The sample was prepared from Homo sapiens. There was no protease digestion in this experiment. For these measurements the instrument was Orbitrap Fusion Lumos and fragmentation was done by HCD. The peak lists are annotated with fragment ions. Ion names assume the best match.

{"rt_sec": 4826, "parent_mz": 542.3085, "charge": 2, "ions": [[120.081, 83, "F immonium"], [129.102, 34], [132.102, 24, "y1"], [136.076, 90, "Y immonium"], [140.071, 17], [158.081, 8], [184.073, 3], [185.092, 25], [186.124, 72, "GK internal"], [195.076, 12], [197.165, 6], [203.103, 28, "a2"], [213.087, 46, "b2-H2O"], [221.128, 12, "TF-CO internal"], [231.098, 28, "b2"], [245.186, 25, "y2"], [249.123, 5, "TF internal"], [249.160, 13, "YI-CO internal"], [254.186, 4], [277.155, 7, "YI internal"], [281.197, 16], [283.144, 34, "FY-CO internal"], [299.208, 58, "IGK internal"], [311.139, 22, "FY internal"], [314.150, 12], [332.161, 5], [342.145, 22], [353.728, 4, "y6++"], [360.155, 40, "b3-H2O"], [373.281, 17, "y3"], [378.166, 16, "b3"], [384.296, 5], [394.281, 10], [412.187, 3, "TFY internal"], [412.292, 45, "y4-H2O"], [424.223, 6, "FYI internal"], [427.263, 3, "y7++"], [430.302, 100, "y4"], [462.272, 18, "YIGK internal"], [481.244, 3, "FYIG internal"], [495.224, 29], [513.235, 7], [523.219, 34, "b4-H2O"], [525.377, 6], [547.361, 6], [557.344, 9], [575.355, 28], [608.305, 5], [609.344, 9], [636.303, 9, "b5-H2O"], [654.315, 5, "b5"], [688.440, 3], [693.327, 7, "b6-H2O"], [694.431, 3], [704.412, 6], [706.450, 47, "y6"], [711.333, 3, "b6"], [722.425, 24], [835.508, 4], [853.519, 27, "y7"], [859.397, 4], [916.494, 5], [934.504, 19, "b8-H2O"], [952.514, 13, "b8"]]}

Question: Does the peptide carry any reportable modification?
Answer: Modifications to report: none.

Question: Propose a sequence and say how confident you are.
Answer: ETFYIGKLI (confidence 0.99)

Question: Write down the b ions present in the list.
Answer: b2, b3, b5, b6 and b8.

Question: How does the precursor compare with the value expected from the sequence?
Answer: The calculated value is m/z 542.3079, and the resulting error is +1.2 ppm.